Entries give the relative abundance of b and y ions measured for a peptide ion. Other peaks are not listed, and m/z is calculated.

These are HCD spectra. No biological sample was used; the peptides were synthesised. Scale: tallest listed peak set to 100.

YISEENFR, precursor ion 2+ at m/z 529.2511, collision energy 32
175.119 3 y1
277.155 6 b2
322.187 1 y2
436.230 5 y3
565.273 8 y4
694.315 7 y5
781.348 100 y6
894.432 9 y7

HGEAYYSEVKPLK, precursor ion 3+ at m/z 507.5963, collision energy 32
147.113 18 y1
195.088 10 b2
260.197 6 y2
292.710 4 y5++
324.130 10 b3
357.250 56 y3
361.151 1 b6++
395.167 47 b4
400.747 13 y7++
404.667 2 b7++
482.279 5 y8++
485.345 17 y4
558.231 100 b5
563.811 1 y9++
584.413 20 y5
599.329 2 y10++
631.296 3 b11++
687.838 2 b12++
692.361 2 y12++
713.456 15 y6
721.294 22 b6
800.488 38 y7
808.326 5 b7
937.369 7 b8
963.551 7 y8
1036.437 5 b9

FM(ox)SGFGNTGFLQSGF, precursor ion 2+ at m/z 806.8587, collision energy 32
166.086 100 y1
223.108 53 y2
295.111 27 b2
310.140 27 y3
382.143 6 b3
438.198 18 y4
439.165 8 b4
551.282 8 y5
586.233 11 b5
757.297 5 b7
915.367 14 b9
1062.435 17 b10
1175.519 4 b11

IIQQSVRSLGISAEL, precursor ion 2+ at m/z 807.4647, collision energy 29
132.102 10 y1
227.175 32 b2
261.145 34 y2
332.182 10 y3
355.234 24 b3
419.214 21 y4
456.767 6 b8++
483.293 7 b4
513.309 6 b9++
532.298 5 y5
541.819 31 b10++
570.325 5 b5
589.319 6 y6
598.362 9 b11++
641.878 13 b12++
669.393 1 b6
677.396 3 b13++
694.381 3 y13++
702.403 2 y7
741.917 4 b14++
789.435 4 y8
825.494 15 b7
912.526 12 b8
945.536 17 y9
1025.610 41 b9
1044.605 11 y10
1082.632 55 b10
1131.637 26 y11
1195.716 100 b11
1259.695 30 y12
1282.748 22 b12
1353.785 36 b13
1387.754 28 y13
1482.828 7 b14
1500.838 2 y14

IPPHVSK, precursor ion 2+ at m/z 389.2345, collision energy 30
147.113 12 y1
211.144 14 b2
234.145 7 y2
235.640 6 y4++
284.166 15 y5++
332.692 100 y6++
470.272 17 y4
567.325 97 y5
664.378 46 y6

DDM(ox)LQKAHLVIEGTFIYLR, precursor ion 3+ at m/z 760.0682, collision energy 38
175.119 77 y1
231.061 26 b2
288.203 13 y2
378.097 85 b3
435.248 6 y7++
451.266 32 y3
478.219 93 b8++
491.181 15 b4
534.761 28 b9++
564.350 24 y4
584.295 8 b10++
619.239 10 b5
711.419 25 y5
747.334 5 b6
812.466 19 y6
818.371 33 b7
869.488 100 y7
955.430 23 b8
998.531 89 y8
1111.615 86 y9
1210.683 38 y10
1323.767 11 y11

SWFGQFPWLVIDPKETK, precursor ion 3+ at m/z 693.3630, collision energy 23
248.160 4 y2
274.119 71 b2
301.679 1 y5++
421.187 8 b3
465.269 1 y8++
478.208 3 b4
602.351 17 y5
606.267 2 b5
663.377 19 y11++
717.378 5 y6
736.911 22 y12++
753.336 2 b6
800.940 6 y13++
829.451 51 y14++
830.462 25 y7
902.985 100 y15++
929.530 6 y8
1042.614 3 y9
1325.746 8 y11

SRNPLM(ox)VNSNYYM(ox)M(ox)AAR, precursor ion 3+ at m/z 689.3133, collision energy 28
175.119 24 y1
244.140 9 b2
246.156 16 y2
284.664 13 b5++
306.136 3 y5++
317.193 12 y3
358.183 90 b3
387.667 24 y6++
407.716 13 b7++
464.229 26 y4
464.737 10 b8++
469.199 25 y7++
508.253 24 b9++
526.220 12 y8++
565.275 11 b10++
568.320 61 b5
569.736 4 y9++
611.264 66 y5
646.806 44 b11++
715.356 79 b6
774.327 100 y6
814.424 44 b7
928.467 29 b8
937.391 50 y7
1015.499 12 b9
1051.434 25 y8
1129.542 19 b10
1138.466 29 y9
1252.509 18 y10
1292.605 5 b11

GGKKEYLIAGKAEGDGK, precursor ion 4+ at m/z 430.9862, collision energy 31
115.050 2 b2
147.113 9 y1
186.124 21 b4++
204.134 35 y2
243.145 2 b3
250.645 1 b5++
315.838 3 y10+++
319.161 5 y3
332.177 6 b6++
352.682 9 y7++
371.240 4 b4
376.183 18 y4
381.193 31 y8++
388.719 20 b7++
416.712 100 y9++
445.261 5 b8++
473.254 38 y10++
480.779 1 b9++
500.283 9 b5
505.225 11 y5
529.796 4 y11++
573.338 2 b11++
576.262 27 y6
663.346 12 b6
759.402 1 b15++
761.379 11 y8
776.430 17 b7
832.416 9 y9
889.514 1 b8

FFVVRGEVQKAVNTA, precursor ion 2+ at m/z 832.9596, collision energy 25
191.103 7 y2
295.144 20 b2
305.146 13 y3
404.214 7 y4
475.251 10 y5
595.838 10 b10++
603.346 10 y6
631.356 73 b11++
649.382 7 b5
680.890 100 b12++
731.405 13 y7
737.912 37 b13++
788.436 63 b14++
835.446 17 b7
934.515 27 b8
1062.573 40 b9
1190.668 33 b10
1261.705 23 b11
1360.774 17 b12